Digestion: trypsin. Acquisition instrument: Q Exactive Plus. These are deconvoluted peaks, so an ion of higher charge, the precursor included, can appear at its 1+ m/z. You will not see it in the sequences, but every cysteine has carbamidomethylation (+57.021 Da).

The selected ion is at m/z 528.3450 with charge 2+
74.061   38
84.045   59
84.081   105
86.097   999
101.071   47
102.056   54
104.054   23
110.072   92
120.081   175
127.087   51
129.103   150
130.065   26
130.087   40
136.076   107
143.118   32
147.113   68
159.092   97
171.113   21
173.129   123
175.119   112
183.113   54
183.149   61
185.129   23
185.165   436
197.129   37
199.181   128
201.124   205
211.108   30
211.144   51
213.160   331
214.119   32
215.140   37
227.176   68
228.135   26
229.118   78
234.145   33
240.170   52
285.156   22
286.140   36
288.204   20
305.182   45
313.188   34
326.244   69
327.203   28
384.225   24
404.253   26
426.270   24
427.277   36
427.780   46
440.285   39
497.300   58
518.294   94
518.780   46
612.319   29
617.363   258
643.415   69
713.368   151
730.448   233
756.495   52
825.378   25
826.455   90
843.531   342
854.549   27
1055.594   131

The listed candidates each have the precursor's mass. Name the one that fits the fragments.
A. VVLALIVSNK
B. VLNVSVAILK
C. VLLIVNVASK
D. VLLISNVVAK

Option C. Matched fragment ions of the b and y series: 1 for A, 5 for B, 10 for C and 6 for D.

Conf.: 99%
Peak labels:
86.097,Imm-L/I
185.165,a2
843.531,y8
213.160,b2
617.363,y6
730.448,y7
129.103,y1-H2O
199.181,LL-CO internal
84.081,Imm-K-NH3
518.294,y5
326.244,b3
147.113,y1
227.176,LL internal
305.182,y3
130.087,y1-NH3
440.285,LIVN internal
313.188,VNV internal
234.145,y2
214.119,VN internal
143.118,VA-CO internal
327.203,IVN internal
404.253,y4
384.225,VNVA internal
426.270,IVNV internal
285.156,NVA internal
171.113,VA internal